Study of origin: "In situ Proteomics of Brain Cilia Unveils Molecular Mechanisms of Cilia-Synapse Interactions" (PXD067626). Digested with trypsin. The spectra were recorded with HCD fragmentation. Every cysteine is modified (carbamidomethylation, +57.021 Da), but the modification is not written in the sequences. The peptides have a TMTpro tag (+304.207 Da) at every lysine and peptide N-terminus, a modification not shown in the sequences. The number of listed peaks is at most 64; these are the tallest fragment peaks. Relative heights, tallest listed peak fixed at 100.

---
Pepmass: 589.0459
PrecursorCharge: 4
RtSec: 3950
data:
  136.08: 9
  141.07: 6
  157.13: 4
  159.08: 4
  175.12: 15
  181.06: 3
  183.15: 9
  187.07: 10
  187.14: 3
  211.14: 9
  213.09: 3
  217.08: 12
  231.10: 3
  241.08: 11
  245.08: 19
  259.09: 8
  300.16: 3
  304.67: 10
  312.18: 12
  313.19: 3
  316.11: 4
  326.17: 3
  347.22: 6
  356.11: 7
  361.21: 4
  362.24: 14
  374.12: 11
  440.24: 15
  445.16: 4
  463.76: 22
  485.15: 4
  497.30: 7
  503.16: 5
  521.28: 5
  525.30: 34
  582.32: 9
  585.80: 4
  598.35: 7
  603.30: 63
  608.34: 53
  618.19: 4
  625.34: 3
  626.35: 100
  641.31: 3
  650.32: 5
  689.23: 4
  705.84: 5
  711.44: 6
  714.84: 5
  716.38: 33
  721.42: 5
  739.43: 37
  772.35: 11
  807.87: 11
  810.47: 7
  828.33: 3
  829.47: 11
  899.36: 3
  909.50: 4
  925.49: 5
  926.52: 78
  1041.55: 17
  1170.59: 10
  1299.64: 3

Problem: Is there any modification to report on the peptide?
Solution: No.

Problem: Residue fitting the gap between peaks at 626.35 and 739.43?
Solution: Peak-to-peak difference 113.08; matches leucine or isoleucine (L/I), residue mass 113.08.

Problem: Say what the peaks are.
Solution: 175.12 = y1, 312.18 = y2, 440.24 = y3, 603.30 = y4, 716.38 = y5, 829.47 = y6, 926.52 = y7, 463.76 = y7 2+, 1041.55 = y8, 521.28 = y8 2+, 1170.59 = y9, 585.80 = y9 2+, 1299.64 = y10, 650.32 = y10 2+, 714.84 = y11 2+, 772.35 = y12 2+, 807.87 = y13 2+, 362.24 = b1, 525.30 = b2, 626.35 = b3, 739.43 = b4, 810.47 = b5, 925.49 = b6, 909.50 = y7-NH3, 641.31 = y10-H2O 2+, 705.84 = y11-H2O 2+, 608.34 = b3-H2O, 721.42 = b4-H2O, 497.30 = a2, 598.35 = a3, 711.44 = a4, 159.08 = int AD-CO, 183.15 = int PL-CO, 187.07 = int AD, 211.14 = int PL, 213.09 = int DP, 217.08 = int DE-CO, 231.10 = int EE-CO, 241.08 = int EE-H2O, 245.08 = int DE, 259.09 = int EE, 300.16 = int LAD, 316.11 = int ADE, 326.17 = int DPL, 356.11 = int DEE-H2O, 374.12 = int DEE, 445.16 = int ADEE, 503.16 = int DEEE, 136.08 = imm Y

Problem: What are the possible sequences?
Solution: GYTLADEEEDPLIYQHR
Estimated probability: 0.99
Could also be: n/a

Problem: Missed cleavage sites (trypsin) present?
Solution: No missed cleavages.

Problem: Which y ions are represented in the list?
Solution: y1, y2, y3, y4, y5, y6, y7, y8, y9, y10, y11, y12 and y13.

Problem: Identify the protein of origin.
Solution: Serine/threonine-protein kinase mTOR (Mtor, Q9JLN9), residues 1219 to 1235.

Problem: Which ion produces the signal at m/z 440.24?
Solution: You are looking at y3 at m/z 440.24, which corresponds to the last 3 residues (QHR), charge 1+.